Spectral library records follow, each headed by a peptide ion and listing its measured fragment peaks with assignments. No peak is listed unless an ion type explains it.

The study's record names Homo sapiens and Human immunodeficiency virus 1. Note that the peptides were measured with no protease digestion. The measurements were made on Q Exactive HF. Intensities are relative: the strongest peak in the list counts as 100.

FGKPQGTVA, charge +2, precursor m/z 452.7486
70.07: 17 immonium P, 72.08: 100 immonium V, 74.06: 7 immonium T, 84.04: 3 immonium Q-NH3, 84.08: 17 immonium K-NH3, 90.06: 16 y1, 120.08: 39 immonium F, 177.10: 2 a2, 189.12: 19 y2, 205.10: 6 b2,
207.11: 4 b4-NH3 2+, 283.14: 3 PQG internal, 333.19: 3 b3, 384.19: 4 PQGT internal, 558.30: 3 b5, 572.30: 3 y6, 615.32: 3 b6, 688.38: 5 a7, 698.36: 34 b7-H2O, 716.37: 22 b7,
787.45: 9 a8, 797.43: 4 b8-H2O, 815.44: 3 b8
Chance of being right: 99%

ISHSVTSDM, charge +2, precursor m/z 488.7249
72.08: 41 immonium V, 74.06: 10 immonium T, 86.10: 100 immonium L/I, 88.04: 8 immonium D, 104.05: 48 immonium M, 110.07: 25 immonium H, 150.06: 97 y1, 173.13: 5 a2, 175.07: 3 SD-CO internal, 187.11: 3 SV internal,
201.12: 4 b2, 203.07: 11 SD internal, 225.10: 9 SH internal, 247.07: 5 y2-H2O, 265.09: 31 y2, 286.10: 3 TSD-H2O internal, 304.11: 4 TSD internal, 320.17: 6 b3-H2O, 338.18: 10 b3, 407.20: 10 b4-H2O,
425.21: 10 b4, 496.29: 5 a5, 506.27: 16 b5-H2O, 524.28: 9 b5, 607.32: 8 b6-H2O, 625.33: 4 b6, 694.35: 4 b7-H2O, 809.38: 5 b8-H2O, 827.39: 11 b8
Chance of being right: 99%